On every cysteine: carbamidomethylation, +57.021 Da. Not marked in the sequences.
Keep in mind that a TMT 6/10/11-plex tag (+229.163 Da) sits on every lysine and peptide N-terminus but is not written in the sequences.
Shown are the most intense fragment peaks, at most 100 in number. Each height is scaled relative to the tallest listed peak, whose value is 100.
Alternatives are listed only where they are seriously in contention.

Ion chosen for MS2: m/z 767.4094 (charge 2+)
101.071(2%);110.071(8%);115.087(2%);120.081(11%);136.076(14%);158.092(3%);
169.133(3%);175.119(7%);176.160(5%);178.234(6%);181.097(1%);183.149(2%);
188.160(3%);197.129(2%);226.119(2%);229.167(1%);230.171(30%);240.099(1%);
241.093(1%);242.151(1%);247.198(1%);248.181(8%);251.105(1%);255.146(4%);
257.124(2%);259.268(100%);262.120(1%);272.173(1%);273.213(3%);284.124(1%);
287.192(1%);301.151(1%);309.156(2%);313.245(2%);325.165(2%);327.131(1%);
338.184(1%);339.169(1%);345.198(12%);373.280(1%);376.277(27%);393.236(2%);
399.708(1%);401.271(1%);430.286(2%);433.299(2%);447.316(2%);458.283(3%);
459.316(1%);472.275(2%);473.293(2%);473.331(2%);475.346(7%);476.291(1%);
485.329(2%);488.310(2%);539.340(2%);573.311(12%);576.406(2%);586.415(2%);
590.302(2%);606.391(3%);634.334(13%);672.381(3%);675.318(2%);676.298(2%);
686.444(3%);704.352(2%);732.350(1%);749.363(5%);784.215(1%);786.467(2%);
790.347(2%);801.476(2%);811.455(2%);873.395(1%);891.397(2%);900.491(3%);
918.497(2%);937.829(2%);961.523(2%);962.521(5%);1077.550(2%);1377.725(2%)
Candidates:
* DIN[Deamidated]VIN[Deamidated]GGFTPR [99%]
Modifications: deamidation on N3 and deamidation on N6
Intensity explained: 29%
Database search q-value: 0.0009
Protein match: Uncharacterized protein YjdH (yjdH, O31649)
Location: 80-91
Neutral mass: 1532.804 Da
Residues the ladder does not order: G7-T10
Identified fragments:
* 120.081 = imm. F
* 158.092 = y1-NH3
* 175.119 = y1
* 230.171 = tag ion
* 255.146 = y2-NH3
* 262.120 = GGF internal
* 272.173 = y2
* 309.156 = y6-NH3²⁺
* 345.198 = b1
* 430.286 = a2
* 458.283 = b2
* 573.311 = b3
* 634.334 = y6
* 672.381 = b4
* 749.363 = y7
* 900.491 = b6
* 961.523 = y9

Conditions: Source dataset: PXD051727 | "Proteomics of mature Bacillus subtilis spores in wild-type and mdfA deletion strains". The specimen is from Bacillus subtilis PY79. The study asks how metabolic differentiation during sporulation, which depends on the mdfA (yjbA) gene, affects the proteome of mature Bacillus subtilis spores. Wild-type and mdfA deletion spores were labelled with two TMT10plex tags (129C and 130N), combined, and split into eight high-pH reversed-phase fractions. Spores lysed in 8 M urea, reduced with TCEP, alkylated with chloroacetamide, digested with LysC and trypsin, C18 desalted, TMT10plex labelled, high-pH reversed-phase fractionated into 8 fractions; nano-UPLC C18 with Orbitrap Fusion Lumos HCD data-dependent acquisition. Sample conditions: strain: PY79; material: mature spores; extract: high pH reversed-phase peptide fraction; fraction: 2. The enzyme used for digestion was trypsin.